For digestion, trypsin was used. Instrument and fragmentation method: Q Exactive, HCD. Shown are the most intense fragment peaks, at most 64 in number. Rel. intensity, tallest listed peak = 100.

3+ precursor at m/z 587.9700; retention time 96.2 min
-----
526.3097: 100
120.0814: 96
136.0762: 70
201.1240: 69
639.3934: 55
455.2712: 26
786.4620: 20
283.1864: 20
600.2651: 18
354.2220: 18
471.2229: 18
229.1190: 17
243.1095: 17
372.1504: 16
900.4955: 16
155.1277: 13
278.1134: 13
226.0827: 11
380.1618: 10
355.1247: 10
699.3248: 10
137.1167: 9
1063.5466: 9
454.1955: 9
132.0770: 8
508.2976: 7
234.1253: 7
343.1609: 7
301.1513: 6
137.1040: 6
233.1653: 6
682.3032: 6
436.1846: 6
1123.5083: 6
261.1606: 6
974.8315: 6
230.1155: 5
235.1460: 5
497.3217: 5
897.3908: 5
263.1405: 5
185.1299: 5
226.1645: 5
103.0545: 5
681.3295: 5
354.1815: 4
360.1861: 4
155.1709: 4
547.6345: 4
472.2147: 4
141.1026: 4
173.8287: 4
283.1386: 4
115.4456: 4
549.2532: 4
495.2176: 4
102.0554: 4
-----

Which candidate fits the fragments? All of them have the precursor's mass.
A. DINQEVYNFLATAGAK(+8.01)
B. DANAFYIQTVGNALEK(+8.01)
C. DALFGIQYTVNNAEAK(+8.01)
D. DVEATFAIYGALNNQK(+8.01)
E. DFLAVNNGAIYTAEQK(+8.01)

Candidate A: DINQEVYNFLATAGAK(+8.01). b and y ion matches: 15 for A, 2 for B, 2 for C, 2 for D and 2 for E.

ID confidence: very high
Annotated peaks: 526.3097 [y6], 120.0814 [Imm-F], 136.0762 [Imm-Y], 201.1240 [a2], 639.3934 [y7], 455.2712 [y5], 786.4620 [y8], 283.1864 [y3], 600.2651 [b5], 354.2220 [y4], 471.2229 [b4], 229.1190 [b2], 243.1095 [NQ internal], 372.1504 [NQE internal], 900.4955 [y9], 155.1277 [y1], 278.1134 [YN internal], 699.3248 [b6], 137.1167 [y1-H2O], 454.1955 [b4-NH3], 508.2976 [y6-H2O], 343.1609 [b3], 301.1513 [ATAG internal], 233.1653 [FL-CO internal], 682.3032 [b6-NH3], 1123.5083 [b9], 261.1606 [FL internal], 230.1155 [TAG internal], 235.1460 [VY-CO internal], 263.1405 [VY internal], 185.1299 [LA internal], 226.1645 [y2], 681.3295 [b6-H2O], 102.0554 [Imm-E]